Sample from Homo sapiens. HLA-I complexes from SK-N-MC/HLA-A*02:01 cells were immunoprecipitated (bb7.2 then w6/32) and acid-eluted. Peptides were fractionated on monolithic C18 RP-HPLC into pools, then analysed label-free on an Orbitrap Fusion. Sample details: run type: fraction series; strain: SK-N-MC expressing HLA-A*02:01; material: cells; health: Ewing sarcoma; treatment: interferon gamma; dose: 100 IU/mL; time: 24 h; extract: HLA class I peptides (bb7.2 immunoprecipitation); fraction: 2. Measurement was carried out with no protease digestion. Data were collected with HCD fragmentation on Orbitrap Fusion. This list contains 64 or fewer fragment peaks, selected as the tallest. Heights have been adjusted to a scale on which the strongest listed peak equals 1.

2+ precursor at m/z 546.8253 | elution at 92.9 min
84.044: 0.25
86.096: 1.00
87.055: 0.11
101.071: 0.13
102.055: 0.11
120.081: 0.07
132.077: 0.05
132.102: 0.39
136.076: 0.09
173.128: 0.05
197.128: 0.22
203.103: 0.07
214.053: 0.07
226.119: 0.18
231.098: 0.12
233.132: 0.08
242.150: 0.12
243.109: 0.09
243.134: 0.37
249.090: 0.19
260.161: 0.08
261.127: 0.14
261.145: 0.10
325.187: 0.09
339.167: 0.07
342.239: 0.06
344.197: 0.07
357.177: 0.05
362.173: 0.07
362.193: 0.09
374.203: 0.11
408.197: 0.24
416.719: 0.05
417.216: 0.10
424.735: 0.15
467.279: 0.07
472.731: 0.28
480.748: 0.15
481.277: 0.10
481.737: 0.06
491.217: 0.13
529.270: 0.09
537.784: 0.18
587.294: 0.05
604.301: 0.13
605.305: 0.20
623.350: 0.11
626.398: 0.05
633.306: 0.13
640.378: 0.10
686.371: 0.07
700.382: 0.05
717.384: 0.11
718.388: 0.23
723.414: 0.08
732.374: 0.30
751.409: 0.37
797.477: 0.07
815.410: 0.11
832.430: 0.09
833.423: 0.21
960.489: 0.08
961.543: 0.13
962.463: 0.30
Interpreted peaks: y1 132.102, y3 342.239, y5 626.398, b5 623.350, b6 751.409, b7^2 424.735, b8 961.543, b8^2 481.277, a1 84.044, a2 197.128, a6 723.414, imm(L/I) 86.096, imm(Q) 101.071, imm(E) 102.055
Matches:
1) [Gln->pyro-Glu]-QLLERQPLL (prob. 0.80)
2) something else (prob. 0.20)
Probable second peptide in the scan: TM[Oxidation]LELINQL (2+, m/z 545.80): b2 249.090, y2 260.161, b3 362.173, y3 374.203, b4 491.217, b5 604.301, b6 717.384